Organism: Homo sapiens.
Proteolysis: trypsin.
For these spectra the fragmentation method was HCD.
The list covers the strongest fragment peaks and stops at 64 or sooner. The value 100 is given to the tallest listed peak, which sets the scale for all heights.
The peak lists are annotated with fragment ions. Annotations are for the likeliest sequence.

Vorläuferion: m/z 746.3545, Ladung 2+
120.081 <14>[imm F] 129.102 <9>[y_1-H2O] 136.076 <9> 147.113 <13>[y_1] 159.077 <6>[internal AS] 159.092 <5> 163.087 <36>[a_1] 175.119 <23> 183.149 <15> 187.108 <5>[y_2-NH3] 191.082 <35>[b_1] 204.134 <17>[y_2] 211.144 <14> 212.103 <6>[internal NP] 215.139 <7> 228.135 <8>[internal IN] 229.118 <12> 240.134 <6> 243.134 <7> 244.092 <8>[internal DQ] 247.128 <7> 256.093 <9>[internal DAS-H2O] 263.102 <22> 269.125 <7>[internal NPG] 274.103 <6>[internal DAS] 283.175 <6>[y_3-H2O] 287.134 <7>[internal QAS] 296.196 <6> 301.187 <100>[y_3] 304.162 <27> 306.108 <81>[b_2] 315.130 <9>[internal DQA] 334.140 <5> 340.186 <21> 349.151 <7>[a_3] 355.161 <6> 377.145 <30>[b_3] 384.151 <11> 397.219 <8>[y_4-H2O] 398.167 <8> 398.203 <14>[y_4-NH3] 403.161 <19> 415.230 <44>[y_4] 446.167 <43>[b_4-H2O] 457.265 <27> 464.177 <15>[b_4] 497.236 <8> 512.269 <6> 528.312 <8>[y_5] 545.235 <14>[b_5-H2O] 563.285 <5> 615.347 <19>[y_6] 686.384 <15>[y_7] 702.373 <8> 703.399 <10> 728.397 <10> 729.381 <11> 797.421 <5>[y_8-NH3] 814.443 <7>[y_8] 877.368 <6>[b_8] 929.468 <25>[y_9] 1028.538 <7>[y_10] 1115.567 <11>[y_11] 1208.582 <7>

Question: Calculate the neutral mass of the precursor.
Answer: Taking the proton mass 1.00728 off the m/z and then multiplying by 2 gives 1490.694 Da.

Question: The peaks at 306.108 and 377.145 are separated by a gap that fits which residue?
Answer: The step is 71.037; alanine (A) has residue mass 71.037 and matches it.

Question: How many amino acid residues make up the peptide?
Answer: A total of 14 residues.

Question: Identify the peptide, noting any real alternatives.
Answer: (carb)-FDASVDQASINPGK
Estimated confidence: 99%

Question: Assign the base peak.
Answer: The signal at m/z 301.187 is annotated y_3: the last 3 residues (PGK), charge 1+.